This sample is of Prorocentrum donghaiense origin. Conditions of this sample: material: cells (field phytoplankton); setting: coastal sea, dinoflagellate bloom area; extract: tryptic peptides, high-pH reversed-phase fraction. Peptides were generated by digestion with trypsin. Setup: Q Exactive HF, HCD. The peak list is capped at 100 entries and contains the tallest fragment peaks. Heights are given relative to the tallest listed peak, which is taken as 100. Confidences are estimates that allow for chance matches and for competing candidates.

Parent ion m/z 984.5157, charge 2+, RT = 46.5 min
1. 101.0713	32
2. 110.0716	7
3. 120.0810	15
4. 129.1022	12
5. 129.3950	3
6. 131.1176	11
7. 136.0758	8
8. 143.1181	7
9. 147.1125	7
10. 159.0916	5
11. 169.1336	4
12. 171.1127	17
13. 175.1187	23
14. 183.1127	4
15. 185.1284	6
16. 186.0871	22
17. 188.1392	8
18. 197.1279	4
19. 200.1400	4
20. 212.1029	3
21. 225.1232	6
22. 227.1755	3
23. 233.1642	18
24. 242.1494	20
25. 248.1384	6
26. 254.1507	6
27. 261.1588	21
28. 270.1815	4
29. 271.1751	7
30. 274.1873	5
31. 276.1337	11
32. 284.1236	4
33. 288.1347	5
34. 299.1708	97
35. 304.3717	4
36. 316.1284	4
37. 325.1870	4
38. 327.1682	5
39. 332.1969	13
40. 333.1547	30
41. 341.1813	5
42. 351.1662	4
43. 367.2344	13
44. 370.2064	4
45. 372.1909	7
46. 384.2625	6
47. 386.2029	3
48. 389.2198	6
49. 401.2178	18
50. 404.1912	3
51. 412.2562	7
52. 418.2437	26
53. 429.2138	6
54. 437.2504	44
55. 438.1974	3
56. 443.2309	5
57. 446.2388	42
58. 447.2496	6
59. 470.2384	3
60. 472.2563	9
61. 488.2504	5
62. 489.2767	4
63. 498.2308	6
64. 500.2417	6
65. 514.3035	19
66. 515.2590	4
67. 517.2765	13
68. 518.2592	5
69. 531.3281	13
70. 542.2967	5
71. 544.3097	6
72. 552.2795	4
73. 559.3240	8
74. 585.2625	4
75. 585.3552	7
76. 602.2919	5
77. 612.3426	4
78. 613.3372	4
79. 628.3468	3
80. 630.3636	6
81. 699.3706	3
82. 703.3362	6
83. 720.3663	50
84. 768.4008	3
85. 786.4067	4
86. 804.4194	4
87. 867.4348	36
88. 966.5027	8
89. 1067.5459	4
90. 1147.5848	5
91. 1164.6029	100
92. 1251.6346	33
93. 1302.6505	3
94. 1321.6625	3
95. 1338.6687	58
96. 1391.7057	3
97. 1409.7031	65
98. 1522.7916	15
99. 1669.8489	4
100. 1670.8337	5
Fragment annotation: imm(Q) = 101.0713, imm(F) = 120.0810, imm(Y) = 136.0758, a2+ = 143.1181, b2+ = 171.1127, y1+ = 175.1187, internal-IA = 185.1284, internal-GQ = 186.0871, internal-FI-CO = 233.1642, internal-QF-CO = 248.1384, internal-FI = 261.1588, a3+ = 271.1751, y2+ = 274.1873, internal-QF = 276.1337, internal-PAN[Deamidated] = 284.1236, b3+ = 299.1708, internal-FIA = 332.1969, internal-GQF = 333.1547, internal-QFI = 389.2198, a4+ = 418.2437, b4-NH3+ = 429.2138, y3+ = 437.2504, b4+ = 446.2388, a5+ = 531.3281, b5-NH3+ = 542.2967, y4+ = 552.2795, b5+ = 559.3240, b6-NH3+ = 613.3372, b6+ = 630.3636, y6-NH3+ = 703.3362, y6+ = 720.3663, b8-H2O+ = 786.4067, b8+ = 804.4194, y7+ = 867.4348, y8+ = 966.5027, y9+ = 1067.5459, y10-NH3+ = 1147.5848, y10+ = 1164.6029, y11+ = 1251.6346, y12+ = 1338.6687, y13-H2O+ = 1391.7057, y13+ = 1409.7031, y14+ = 1522.7916, y15+ = 1669.8489
Best hit: LGQFIASSPTVFPAN[Deamidated]YVR - almost certain
Modifications: deamidation on N15; Molecular formula: C92H138N22O26; Calculated mass: 1967.0153 Da; Precursor mass error: +0.8 ppm; Explained intensity: 73%; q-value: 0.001; Observed mass: 1967.017 Da; Stretches of unproven order: L1-G2, P13-A14